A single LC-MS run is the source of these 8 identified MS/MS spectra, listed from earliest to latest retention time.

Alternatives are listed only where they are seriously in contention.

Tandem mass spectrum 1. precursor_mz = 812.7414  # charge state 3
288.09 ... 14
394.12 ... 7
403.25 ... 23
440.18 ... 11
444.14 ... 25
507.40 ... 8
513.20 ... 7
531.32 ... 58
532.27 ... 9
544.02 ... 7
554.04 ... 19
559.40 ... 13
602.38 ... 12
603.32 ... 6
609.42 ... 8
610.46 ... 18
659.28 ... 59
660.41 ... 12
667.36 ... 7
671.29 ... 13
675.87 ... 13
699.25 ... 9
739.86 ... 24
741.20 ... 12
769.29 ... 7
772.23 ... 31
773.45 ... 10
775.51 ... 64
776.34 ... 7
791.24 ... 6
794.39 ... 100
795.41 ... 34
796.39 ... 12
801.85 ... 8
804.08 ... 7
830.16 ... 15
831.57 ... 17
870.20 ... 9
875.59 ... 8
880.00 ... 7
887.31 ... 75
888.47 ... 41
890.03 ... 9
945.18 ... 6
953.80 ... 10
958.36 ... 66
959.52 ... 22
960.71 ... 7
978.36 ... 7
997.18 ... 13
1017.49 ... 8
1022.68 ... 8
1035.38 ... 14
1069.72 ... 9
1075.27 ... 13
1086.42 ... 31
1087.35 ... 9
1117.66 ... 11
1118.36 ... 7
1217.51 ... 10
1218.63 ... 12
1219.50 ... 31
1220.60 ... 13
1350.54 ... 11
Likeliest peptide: TNIDPHGTAQALMQADLQQDLR 0.99
Elemental formula: C101H166N32O36S
Explained intensity: 64%
Explained peaks: {"288.09": "y2", "403.25": "y3", "531.32": "y4", "659.28": "y5", "772.23": "y6", "887.31": "y7", "958.36": "y8", "1086.42": "y9", "1217.51": "y10", "609.42": "y10^2", "880.00": "y16^2", "997.18": "y18^2", "741.20": "y20^3", "444.14": "b4", "1035.38": "b10", "554.04": "b11^2", "1219.50": "b12", "610.46": "b12^2", "1350.54": "b13", "675.87": "b13^2", "739.86": "b14^2", "775.51": "b15^2", "953.80": "b18^2", "1075.27": "b20^2", "532.27": "y4 isotope", "660.41": "y5 isotope", "888.47": "y7 isotope", "959.52": "y8 isotope", "1087.35": "y9 isotope", "1220.60": "b12 isotope"}

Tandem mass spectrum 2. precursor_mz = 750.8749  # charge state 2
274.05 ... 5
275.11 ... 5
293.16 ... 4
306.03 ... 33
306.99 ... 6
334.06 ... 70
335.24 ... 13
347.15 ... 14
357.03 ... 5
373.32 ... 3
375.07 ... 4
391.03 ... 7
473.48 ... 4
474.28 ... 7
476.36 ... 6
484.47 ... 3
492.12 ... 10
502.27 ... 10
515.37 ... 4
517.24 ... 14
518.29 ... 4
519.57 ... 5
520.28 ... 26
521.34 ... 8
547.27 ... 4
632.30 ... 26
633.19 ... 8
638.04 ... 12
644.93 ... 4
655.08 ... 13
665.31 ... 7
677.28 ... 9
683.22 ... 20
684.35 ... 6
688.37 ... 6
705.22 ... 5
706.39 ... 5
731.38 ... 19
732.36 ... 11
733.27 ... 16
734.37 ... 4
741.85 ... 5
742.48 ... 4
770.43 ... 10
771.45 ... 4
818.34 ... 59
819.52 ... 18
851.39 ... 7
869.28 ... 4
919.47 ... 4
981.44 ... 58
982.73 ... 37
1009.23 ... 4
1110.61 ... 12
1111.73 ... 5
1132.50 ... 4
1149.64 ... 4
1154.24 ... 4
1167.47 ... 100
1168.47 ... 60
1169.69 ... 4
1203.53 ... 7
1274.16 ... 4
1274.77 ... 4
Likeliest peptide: FWGEYSVDGLTVK 0.99
Elemental formula: C71H101N15O21
Explained intensity: 76%
Explained peaks: {"347.15": "y3", "517.24": "y5", "632.30": "y6", "731.38": "y7", "818.34": "y8", "981.44": "y9", "1110.61": "y10", "1167.47": "y11", "677.28": "y12^2", "334.06": "b2", "391.03": "b3", "520.28": "b4", "683.22": "b5", "770.43": "b6", "869.28": "b7", "502.27": "b4-18", "665.31": "b5-18", "851.39": "b7-18", "306.03": "a2", "492.12": "a4", "655.08": "a5", "741.85": "p-18^2", "518.29": "y5 isotope", "521.34": "b4 isotope", "633.19": "y6 isotope", "684.35": "b5 isotope", "732.36": "y7 isotope", "771.45": "b6 isotope", "819.52": "y8 isotope", "1111.73": "y10 isotope", "1168.47": "y11 isotope"}

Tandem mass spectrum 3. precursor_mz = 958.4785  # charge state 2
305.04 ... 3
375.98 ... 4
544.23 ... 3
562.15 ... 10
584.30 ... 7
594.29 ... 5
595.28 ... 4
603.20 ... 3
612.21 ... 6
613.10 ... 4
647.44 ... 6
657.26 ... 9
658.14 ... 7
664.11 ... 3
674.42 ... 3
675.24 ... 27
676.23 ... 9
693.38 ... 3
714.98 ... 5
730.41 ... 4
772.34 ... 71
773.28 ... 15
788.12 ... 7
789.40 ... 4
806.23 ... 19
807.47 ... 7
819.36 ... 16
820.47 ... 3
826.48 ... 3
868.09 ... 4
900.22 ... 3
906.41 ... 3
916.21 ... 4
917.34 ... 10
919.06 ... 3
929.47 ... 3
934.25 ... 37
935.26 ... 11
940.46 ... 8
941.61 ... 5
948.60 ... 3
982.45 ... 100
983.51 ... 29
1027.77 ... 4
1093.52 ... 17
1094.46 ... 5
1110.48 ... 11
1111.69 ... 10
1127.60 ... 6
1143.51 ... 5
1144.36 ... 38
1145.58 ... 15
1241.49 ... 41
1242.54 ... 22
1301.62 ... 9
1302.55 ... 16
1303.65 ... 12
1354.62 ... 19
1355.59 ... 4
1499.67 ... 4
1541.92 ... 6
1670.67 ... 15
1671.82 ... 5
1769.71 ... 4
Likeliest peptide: SC(cam)QWIMQPIPEQLSAK 0.99
Elemental formula: C84H134N22O25S2
Explained intensity: 67%
Explained peaks: {"305.04": "y3", "772.34": "y7", "982.45": "y9", "1110.48": "y10", "1354.62": "y12", "375.98": "b3", "562.15": "b4", "806.23": "b6", "934.25": "b7", "1144.36": "b9", "1769.71": "b15", "1093.52": "y10-17", "544.23": "b4-18", "788.12": "b6-18", "916.21": "b7-18", "917.34": "b7-17", "1670.67": "a14", "657.26": "y6-18 or b5-18", "675.24": "y6 or b5", "1241.49": "y11 or b10", "773.28": "y7 isotope", "935.26": "b7 isotope", "983.51": "y9 isotope", "1094.46": "y10-17 isotope", "1355.59": "y12 isotope"}

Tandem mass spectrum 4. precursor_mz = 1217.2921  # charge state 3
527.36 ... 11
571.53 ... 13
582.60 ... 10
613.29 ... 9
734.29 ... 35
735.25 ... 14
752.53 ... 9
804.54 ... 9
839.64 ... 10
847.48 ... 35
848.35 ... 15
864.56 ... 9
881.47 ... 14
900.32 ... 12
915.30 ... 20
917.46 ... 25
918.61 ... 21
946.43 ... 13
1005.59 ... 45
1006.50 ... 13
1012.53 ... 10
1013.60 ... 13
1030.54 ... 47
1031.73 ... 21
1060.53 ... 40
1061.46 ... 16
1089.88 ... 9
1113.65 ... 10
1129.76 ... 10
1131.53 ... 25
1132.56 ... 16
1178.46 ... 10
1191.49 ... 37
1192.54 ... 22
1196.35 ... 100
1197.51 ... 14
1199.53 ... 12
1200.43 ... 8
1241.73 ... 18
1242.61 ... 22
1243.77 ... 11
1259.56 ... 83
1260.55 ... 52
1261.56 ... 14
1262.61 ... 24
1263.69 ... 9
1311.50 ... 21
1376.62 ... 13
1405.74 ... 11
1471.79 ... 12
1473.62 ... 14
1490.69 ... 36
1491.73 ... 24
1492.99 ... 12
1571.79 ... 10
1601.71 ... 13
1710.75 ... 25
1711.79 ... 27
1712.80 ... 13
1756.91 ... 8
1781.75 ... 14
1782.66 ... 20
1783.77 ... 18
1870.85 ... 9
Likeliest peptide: EKWTSTAIITQPDVGQIAGYNNAMNVIYGQAAPK 0.99
Elemental formula: C162H253N43O51S
Explained intensity: 66%
Explained peaks: {"734.29": "y7", "847.48": "y8", "946.43": "y9", "1060.53": "y10", "1191.49": "y11", "1262.61": "y12", "1376.62": "y13", "1490.69": "y14", "1710.75": "y16", "1781.75": "y17", "1089.88": "y21^2", "1196.35": "y23^2", "917.46": "b8", "1030.54": "b9", "1131.53": "b10", "1259.56": "b11", "1471.79": "b13", "1473.62": "y14-17", "900.32": "b8-17", "1242.61": "b11-17", "735.25": "y7 isotope", "848.35": "y8 isotope", "1031.73": "b9 isotope", "1061.46": "y10 isotope", "1132.56": "b10 isotope", "1192.54": "y11 isotope", "1243.77": "b11-17 isotope", "1260.55": "b11 isotope", "1263.69": "y12 isotope", "1491.73": "y14 isotope", "1711.79": "y16 isotope"}

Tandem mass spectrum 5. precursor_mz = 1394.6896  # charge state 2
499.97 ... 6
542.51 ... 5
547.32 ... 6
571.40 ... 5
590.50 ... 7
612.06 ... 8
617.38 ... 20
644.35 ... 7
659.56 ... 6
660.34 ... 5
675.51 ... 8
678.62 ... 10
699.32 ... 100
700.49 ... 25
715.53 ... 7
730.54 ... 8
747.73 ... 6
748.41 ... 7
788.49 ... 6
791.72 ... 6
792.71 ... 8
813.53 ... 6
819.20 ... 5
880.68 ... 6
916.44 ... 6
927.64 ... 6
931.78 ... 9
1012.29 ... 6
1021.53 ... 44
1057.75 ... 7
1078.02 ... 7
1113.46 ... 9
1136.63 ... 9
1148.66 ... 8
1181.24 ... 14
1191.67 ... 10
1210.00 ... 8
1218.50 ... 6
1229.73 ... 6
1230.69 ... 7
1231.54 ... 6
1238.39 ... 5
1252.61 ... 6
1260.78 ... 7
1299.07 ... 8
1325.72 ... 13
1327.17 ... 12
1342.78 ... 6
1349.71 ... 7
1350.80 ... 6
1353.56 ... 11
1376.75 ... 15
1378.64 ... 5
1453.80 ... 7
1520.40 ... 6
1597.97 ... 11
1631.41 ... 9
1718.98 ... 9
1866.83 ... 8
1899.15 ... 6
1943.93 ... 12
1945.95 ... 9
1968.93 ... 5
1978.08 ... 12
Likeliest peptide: ATIDAYIPPQSLEEM(ox)WDIPGLQER 0.90
Elemental formula: C124H190N30O41S
Explained intensity: 32%
Explained peaks: {"699.32": "y6", "927.64": "y8", "1113.46": "y9", "1260.78": "y10", "1718.98": "y14", "1943.93": "y16", "748.41": "b7", "617.38": "b6-18", "730.54": "b7-18", "1252.61": "b12-18", "700.49": "y6 isotope"}

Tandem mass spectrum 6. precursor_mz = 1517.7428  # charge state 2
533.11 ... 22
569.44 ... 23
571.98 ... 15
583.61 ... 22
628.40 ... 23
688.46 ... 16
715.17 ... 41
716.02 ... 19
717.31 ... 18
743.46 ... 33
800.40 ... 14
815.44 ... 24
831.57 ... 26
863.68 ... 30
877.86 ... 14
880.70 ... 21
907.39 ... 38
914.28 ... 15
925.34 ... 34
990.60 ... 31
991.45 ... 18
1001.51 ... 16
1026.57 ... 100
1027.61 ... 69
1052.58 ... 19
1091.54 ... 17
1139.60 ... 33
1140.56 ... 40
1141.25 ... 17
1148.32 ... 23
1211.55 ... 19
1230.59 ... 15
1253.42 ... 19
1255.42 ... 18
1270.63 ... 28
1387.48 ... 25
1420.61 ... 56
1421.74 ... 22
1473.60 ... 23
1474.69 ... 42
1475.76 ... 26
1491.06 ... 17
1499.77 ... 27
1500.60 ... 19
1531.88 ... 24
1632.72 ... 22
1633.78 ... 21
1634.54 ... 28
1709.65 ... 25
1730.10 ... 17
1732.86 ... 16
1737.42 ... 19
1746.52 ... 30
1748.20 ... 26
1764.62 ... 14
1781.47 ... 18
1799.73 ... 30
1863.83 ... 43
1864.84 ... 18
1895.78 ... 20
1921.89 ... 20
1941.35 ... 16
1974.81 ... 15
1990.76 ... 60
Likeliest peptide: C(cam)PVVDTWWQTETGGFMITPLPGATELK 0.90
Elemental formula: C138H208N32O41S2
Explained intensity: 38%
Explained peaks: {"715.17": "y7", "925.34": "y9", "1026.57": "y10", "1139.60": "y11", "1270.63": "y12", "1474.69": "y14", "1531.88": "y15", "1632.72": "y16", "1990.76": "y19", "1764.62": "b15", "1895.78": "b16", "907.39": "y9-18", "1255.42": "b10-18", "1746.52": "b15-18", "716.02": "y7 isotope", "1027.61": "y10 isotope", "1475.76": "y14 isotope", "1633.78": "y16 isotope"}

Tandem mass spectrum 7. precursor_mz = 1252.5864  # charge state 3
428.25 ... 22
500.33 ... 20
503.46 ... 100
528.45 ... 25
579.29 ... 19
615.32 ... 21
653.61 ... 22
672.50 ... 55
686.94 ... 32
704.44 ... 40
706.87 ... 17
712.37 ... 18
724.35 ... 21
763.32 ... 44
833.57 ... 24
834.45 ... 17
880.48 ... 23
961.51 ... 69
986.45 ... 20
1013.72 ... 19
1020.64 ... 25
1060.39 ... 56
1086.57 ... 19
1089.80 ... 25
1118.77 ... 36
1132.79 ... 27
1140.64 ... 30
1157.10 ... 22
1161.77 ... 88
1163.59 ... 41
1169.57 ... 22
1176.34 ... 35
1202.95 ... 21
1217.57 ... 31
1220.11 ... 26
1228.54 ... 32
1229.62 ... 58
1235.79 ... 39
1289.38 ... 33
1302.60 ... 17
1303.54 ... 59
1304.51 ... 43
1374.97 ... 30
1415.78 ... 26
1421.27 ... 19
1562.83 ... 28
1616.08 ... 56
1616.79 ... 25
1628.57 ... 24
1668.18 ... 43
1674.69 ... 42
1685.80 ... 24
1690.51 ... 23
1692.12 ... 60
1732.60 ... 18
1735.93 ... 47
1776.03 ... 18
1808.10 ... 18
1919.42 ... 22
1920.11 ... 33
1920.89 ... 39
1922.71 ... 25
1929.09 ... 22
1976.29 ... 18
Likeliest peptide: GVMVLDDEDRENEGDMIFPAETMTVEQMALTIR 0.90
Elemental formula: C157H255N41O57S4
Explained intensity: 19%
Explained peaks: {"704.44": "y6", "961.51": "y8", "1060.39": "y9", "1161.77": "y10", "1628.57": "y28^2", "1157.10": "y30^3", "500.33": "b5", "615.32": "b6", "1674.69": "b15", "712.37": "b7-18"}

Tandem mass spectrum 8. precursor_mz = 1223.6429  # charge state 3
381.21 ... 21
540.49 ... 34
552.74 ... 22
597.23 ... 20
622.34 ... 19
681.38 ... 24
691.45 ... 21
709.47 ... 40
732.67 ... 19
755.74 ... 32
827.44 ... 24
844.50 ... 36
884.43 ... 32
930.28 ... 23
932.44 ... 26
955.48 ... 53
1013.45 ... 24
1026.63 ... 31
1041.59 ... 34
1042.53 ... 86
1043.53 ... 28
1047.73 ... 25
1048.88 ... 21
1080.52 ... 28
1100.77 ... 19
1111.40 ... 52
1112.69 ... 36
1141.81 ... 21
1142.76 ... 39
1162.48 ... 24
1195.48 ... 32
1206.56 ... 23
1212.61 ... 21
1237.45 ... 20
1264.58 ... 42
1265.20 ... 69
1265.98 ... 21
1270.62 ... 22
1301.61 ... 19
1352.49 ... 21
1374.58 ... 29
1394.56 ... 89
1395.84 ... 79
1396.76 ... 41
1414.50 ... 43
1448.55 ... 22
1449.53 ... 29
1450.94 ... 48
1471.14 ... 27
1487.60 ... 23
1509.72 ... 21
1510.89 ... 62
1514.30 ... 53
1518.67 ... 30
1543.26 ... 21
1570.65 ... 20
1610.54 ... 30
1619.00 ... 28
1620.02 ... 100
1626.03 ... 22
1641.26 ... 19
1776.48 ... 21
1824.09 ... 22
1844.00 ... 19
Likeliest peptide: AFITPLSLQAVSGYPVSDSLLDPAAEAAMGHIELGK 0.90
Elemental formula: C165H262N40O52S
Explained intensity: 27%
Explained peaks: {"884.43": "y8", "955.48": "y9", "1026.63": "y10", "1394.56": "y14", "1509.72": "y15", "1013.45": "y20^2", "1111.40": "y22^2", "1264.58": "y25^2", "1570.65": "y31^2", "1619.00": "y32^2", "1042.53": "b10", "1080.52": "b21^2", "1487.60": "b30^2", "1043.53": "b10 isotope"}

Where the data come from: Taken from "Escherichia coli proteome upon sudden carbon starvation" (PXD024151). Sample species: Escherichia coli. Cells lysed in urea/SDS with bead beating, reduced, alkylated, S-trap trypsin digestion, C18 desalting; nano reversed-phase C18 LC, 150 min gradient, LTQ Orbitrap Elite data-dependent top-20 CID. Recorded for this sample: material: cells. Proteins were subjected to digestion with trypsin. Fragmentation was carried out by CID, with LTQ Orbitrap Elite as the instrument. Fragment m/z values are accurate only to about 0.5.